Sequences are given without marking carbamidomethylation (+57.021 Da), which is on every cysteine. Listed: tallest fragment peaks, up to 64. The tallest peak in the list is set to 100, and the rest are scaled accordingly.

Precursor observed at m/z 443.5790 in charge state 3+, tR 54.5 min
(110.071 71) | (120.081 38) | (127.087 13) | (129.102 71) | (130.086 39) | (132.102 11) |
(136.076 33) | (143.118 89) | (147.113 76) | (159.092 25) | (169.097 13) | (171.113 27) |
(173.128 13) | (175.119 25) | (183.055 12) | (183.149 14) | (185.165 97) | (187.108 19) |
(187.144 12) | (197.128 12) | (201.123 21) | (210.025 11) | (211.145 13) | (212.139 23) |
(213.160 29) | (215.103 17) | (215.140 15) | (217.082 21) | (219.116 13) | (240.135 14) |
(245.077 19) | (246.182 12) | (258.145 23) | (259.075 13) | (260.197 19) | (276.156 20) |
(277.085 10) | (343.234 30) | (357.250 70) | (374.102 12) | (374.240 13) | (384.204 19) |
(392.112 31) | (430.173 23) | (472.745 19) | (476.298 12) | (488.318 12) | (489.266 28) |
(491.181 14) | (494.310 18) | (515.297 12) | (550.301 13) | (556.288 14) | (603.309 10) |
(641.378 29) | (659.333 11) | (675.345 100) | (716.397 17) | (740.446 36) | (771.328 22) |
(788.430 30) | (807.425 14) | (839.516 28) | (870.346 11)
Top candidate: AVLTHGFLVDEK
Estimated confidence: 90%
PTMs: none
Mass error: +1.2 ppm
Bonds covered: 5 of 11
Neutral mass: 1327.715 Da
Stretches of unproven order: A1-V2, L3-T4, G6-D10
Matched peaks:
147.113,y1
276.156,y2
807.425,y7
472.745,y8++
171.113,b2
129.102,y1-H2O
130.086,y1-NH3
258.145,y2-H2O
143.118,a2
110.071,imm H
120.081,imm F
Probably co-isolated: VDEM(ox)VVFHPLK (3+), giving b2 215.103, y2 260.197, y3 357.250, b4 491.181, y4 494.310, y5 641.378, y6 740.446, y7 839.516

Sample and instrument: Digest: trypsin. The instrument was Orbitrap Exploris 480, and the fragmentation method was HCD.